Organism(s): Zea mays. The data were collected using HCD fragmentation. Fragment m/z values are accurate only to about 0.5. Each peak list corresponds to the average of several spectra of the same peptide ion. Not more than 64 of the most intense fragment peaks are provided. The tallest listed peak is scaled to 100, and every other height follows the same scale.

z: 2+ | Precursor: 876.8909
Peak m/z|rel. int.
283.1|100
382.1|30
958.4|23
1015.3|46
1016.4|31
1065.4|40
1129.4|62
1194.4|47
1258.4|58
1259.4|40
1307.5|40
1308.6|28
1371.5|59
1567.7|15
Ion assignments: {"y8": 1015.3, "y9 +N": 1129.4, "y10 +E": 1258.4, "y11 +L": 1371.5, "y13 +PV": 1567.7, "b3 +NAP": 283.1, "b4 +V": 382.1, "y7 or b9": 958.4, "y8 isotope": 1016.4, "y10 isotope": 1259.4}
Ranking:
#1 NAPVLENGYNEEEM[+15.9949]K | near certain, 99%
Modifications: oxidation on M14; Elemental formula: C73H113N19O29S; Calculated mass: 1751.7672 Da; Backbone bonds with an ion: 6 of 14